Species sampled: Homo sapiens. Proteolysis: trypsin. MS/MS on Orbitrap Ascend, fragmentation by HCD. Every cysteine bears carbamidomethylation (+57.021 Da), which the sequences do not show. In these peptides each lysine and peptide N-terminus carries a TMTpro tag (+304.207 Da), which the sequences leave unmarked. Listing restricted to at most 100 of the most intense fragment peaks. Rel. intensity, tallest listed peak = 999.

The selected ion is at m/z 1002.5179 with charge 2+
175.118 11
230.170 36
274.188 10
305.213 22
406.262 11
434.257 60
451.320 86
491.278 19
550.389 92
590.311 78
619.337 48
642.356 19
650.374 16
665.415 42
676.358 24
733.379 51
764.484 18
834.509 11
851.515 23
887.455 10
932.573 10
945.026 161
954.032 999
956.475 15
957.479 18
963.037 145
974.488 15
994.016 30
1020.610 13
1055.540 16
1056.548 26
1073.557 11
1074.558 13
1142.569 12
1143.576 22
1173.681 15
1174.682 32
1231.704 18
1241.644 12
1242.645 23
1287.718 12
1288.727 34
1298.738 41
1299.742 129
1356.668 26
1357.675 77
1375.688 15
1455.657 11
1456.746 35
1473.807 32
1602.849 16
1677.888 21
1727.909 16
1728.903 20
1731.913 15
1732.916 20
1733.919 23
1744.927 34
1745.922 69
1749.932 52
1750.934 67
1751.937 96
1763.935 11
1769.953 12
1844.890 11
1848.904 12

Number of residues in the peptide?
Its length is 14 residues.

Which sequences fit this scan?
EGQGGPGSVS(+79.97)VDVK (fairly confident); EGQGGPGS(+79.97)VSVDVK (doubtful)
The peaks do not settle the modification site.

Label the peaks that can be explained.
y1 = 451.320 | y2 = 550.389 | y3 = 665.415 | y4 = 764.484 | b1 = 434.257 | b2 = 491.278 | b3 = 619.337 | b4 = 676.358 | b5 = 733.379 | b7 = 887.455 | b8 = 974.488 | b9 = 1073.557 | y6-H3PO4 = 932.573 | y9-H3PO4 = 1173.681 | y11-H3PO4 = 1287.718 | b8-H2O = 956.475 | b9-H2O = 1055.540 | b10-H3PO4 = 1142.569 | b11-H3PO4 = 1241.644 | b12-H3PO4 = 1356.668 | a1 = 406.262 | intact tag = 305.213 | b8-H2O isotope = 957.479 | b9 isotope = 1074.558

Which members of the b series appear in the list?
b1, b2, b3, b4, b5, b7, b8 and b9.